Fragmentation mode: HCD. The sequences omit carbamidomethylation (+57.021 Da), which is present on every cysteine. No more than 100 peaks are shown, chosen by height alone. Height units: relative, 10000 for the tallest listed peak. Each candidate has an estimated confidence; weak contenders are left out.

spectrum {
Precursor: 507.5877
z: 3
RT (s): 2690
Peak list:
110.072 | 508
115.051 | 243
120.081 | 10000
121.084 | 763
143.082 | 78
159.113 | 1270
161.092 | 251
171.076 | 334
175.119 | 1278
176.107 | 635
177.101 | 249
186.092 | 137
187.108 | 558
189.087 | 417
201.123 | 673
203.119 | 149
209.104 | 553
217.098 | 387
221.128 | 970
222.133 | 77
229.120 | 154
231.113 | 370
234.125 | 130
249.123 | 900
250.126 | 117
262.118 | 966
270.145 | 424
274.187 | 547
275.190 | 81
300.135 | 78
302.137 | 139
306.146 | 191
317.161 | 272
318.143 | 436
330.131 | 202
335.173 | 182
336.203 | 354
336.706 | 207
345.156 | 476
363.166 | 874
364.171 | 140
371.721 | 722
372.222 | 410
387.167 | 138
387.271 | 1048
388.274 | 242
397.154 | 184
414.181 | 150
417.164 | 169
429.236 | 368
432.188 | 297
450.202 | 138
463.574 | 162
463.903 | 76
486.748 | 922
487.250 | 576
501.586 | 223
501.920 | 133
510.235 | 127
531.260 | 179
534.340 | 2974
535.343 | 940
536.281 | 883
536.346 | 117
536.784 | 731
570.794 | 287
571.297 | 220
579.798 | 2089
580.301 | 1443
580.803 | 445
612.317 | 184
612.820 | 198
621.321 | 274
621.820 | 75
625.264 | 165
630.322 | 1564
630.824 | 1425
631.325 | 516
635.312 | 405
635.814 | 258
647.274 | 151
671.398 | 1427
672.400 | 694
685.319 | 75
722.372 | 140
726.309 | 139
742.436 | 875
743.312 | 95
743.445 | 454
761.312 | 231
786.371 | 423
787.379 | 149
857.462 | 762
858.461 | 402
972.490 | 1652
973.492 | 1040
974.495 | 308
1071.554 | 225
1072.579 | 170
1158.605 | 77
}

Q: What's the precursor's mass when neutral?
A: 1519.741 Da, calculated as (m/z − 1.00728) × 3.

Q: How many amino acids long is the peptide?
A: It contains 14 residues.

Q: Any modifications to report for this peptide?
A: No modification to report.

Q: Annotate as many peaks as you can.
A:
* 175.119 = y1 +R
* 274.187 = y2 +V
* 387.271 = y3 +L
* 534.340 = y4 +F
* 671.398 = y5 +H
* 336.203 = y5++
* 742.436 = y6 +A
* 371.721 = y6++
* 857.462 = y7 +D
* 429.236 = y7++
* 972.490 = y8 +D
* 486.748 = y8++
* 1071.554 = y9 +V
* 536.281 = y9++
* 579.798 = y10++ +S
* 630.322 = y11++ +T
* 115.051 = b2 +GG
* 262.118 = b3 +F
* 363.166 = b4 +T
* 450.202 = b5 +S
* 570.794 = y10-H2O++
* 621.321 = y11-H2O++
* 345.156 = b4-H2O
* 432.188 = b5-H2O
* 531.260 = b6-H2O
* 761.312 = b8-H2O
* 234.125 = a3
* 335.173 = a4
* 501.586 = prec-H2O+++
* 159.113 = internal-SV-CO
* 161.092 = internal-TS-CO
* 171.076 = internal-TS-H2O
* 187.108 = internal-SV
* 189.087 = internal-TS
* 209.104 = internal-AH
* 221.128 = internal-FT-CO
* 231.113 = internal-FT-H2O
* 249.123 = internal-FT
* 306.146 = internal-GFT
* 330.131 = internal-VDD
* 417.164 = internal-SVDD
* 110.072 = Imm-H
* 120.081 = Imm-F
* 121.084 = Imm-F 13C
* 222.133 = internal-FT-CO 13C
* 250.126 = internal-FT 13C
* 275.190 = y2 13C
* 336.706 = y5++ 13C
* 364.171 = b4 13C
* 372.222 = y6++ 13C
* 388.274 = y3 13C
* 487.250 = y8++ 13C
* 501.920 = prec-H2O+++ 13C
* 535.343 = y4 13C
* 536.346 = y4 13C2
* 536.784 = y9++ 13C
* 571.297 = y10-H2O++ 13C
* 580.301 = y10++ 13C
* 580.803 = y10++ 13C2
* 621.820 = y11-H2O++ 13C
* 630.824 = y11++ 13C
* 631.325 = y11++ 13C2
* 672.400 = y5 13C
* 743.445 = y6 13C
* 858.461 = y7 13C
* 973.492 = y8 13C
* 974.495 = y8 13C2

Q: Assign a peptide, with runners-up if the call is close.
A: GGFTSVDDAHFLVR, very strong

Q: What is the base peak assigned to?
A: m/z 120.081 is assigned as Imm-F, that is, the immonium ion of phenylalanine.